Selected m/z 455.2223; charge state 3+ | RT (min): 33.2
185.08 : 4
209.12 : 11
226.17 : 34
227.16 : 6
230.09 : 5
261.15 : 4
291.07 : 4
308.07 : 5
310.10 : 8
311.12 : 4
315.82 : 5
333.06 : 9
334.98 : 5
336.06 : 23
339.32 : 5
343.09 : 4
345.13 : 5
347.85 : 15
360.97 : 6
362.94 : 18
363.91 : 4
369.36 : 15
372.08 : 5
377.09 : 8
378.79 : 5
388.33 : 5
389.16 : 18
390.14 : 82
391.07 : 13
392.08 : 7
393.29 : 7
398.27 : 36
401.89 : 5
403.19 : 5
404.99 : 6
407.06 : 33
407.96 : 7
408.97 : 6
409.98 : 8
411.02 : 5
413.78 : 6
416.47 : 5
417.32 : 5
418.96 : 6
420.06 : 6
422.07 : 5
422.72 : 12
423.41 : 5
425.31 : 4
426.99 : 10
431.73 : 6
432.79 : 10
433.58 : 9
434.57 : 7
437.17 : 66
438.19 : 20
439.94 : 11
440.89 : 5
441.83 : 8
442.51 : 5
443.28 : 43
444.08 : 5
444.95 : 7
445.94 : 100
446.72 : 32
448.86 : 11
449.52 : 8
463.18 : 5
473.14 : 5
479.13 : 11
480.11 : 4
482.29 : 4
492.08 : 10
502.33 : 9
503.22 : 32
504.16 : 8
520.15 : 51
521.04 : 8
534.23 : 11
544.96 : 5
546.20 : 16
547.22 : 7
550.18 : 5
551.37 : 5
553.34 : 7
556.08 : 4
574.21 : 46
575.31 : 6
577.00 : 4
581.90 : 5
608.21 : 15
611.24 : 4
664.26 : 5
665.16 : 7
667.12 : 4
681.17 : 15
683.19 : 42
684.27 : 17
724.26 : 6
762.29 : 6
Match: EQVQASLENM[Oxidation]AK (fairly high)
Organism: Escherichia coli; Neutral mass: 1362.645 Da
Matched peaks: b8 2+ (443.28), parent-H2O 3+ (449.52), y4 (479.13), y4 13C (480.11), b10 2+ (574.21), y5 (608.21)

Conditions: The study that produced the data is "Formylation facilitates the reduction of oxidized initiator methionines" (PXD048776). Material from Escherichia coli was analysed. Conditions of this sample: method: C18 nanoLC, Orbitrap Fusion Lumos, positive mode, DDA CID. The peptides come from proteins digested with trypsin. Acquired with CID fragmentation. Fragments were measured at unit resolution, so match them within 0.5 m/z.